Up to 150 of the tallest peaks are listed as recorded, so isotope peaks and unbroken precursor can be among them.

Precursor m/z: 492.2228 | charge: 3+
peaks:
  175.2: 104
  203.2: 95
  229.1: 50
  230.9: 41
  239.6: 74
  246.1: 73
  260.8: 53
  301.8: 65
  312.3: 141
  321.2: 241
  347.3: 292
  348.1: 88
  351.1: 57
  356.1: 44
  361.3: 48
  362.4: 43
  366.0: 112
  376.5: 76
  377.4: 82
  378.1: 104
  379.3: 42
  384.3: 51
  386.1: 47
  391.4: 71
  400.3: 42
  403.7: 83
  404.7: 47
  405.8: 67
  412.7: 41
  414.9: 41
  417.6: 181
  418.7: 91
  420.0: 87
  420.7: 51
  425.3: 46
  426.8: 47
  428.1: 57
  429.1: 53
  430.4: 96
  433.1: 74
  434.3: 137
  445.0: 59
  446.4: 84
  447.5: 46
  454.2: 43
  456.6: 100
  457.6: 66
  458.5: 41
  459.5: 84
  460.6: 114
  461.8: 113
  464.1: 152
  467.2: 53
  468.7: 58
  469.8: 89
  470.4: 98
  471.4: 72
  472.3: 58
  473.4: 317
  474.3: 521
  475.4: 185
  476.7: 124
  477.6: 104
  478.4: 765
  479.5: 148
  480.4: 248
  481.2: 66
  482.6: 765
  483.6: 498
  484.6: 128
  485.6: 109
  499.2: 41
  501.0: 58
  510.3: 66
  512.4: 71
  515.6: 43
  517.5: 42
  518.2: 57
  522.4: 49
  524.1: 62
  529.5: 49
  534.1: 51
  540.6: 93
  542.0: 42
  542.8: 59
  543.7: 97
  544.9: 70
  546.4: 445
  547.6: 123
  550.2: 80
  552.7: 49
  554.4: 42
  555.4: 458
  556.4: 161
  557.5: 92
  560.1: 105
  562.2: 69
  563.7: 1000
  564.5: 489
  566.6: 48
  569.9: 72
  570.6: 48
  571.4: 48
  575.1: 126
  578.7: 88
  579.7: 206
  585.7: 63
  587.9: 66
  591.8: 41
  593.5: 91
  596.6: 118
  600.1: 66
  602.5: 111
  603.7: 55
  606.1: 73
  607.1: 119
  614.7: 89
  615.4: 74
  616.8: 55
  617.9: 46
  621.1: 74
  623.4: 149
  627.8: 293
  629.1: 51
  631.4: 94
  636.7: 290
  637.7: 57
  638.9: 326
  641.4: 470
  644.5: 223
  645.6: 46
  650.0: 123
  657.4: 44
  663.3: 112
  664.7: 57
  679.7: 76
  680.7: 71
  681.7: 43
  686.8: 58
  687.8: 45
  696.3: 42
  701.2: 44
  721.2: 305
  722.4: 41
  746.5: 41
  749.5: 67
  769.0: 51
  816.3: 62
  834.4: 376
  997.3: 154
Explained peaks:
175.2	y1+ +R
347.3	y3+ +TA
478.4	y4+ +M
641.4	y5+ +Y
378.1	y6++ +L
555.4	y9++ +PEE
636.7	y10++ +Y
203.2	b2+ +DS
721.2	b6+
834.4	b7+ +L
997.3	b8+ +Y
623.4	y5-H2O+
479.5	y4+ isotope
Candidate sequences:
1. DSYPEELYMTAR (confidence 99%)
Modifications: none
Monoisotopic mass: 1473.6446 Da
Precursor mass error: +1.3 ppm
Explained intensity: 20%
Backbone bonds with an ion: 7 of 11
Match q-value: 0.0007
Neutral mass: 1473.647 Da
Order not shown by the fragments: D1-S2, P4-E6, T10-A11

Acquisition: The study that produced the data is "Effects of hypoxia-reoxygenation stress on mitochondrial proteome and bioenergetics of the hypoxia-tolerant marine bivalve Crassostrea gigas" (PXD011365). Species sampled: Magallana gigas. Experimental condition: material: gill mitochondria. Enzyme used for proteolysis: trypsin. Fragmentation: CID. Low-resolution MS/MS; allow 0.5 m/z on fragment masses.